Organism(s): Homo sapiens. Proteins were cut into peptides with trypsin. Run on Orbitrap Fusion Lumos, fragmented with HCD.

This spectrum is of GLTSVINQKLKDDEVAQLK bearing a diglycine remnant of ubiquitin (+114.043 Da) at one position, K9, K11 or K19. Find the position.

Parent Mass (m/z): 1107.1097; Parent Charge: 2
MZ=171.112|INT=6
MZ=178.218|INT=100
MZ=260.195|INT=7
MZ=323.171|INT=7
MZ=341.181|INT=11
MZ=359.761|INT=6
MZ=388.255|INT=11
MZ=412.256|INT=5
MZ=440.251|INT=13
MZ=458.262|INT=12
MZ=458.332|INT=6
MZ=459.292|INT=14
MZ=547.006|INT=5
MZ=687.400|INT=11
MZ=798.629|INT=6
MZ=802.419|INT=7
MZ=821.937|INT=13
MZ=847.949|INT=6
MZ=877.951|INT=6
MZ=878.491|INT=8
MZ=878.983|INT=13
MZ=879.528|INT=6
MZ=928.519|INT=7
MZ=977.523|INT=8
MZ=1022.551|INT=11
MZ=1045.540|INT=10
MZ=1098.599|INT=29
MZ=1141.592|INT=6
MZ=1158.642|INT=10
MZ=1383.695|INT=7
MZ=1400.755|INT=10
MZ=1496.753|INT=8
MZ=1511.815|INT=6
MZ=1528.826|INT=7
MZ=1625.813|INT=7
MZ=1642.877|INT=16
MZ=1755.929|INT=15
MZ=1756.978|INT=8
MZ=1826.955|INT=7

Site assignment: K9 (GLTSVINQK(gg)LKDDEVAQLK). A fit to y9 at 1045.540 and y10 at 1158.642 is obtained with K9 and not with K11. Agreement with y3 at 388.255, y4 at 459.292 and y6 at 687.400 is found for K9 but not for K19.

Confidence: very high, 98%
What each peak is: 1098.599 prec-NH3++, 1642.877 y13, 1755.929 y14, 459.292 y4, 821.937 y13++, 440.251 b5-H2O, 458.262 b5, 388.255 y3, 687.400 y6, 341.181 b4-H2O, 1045.540 y9, 1158.642 y10, 1400.755 y11, 878.491 y14++, 977.523 b17++, 260.195 y2, 802.419 y7, 1528.826 y12, 1511.815 y12-NH3, 877.951 b15++, 1141.592 y10-NH3, 171.112 b2, 412.256 internal VAQL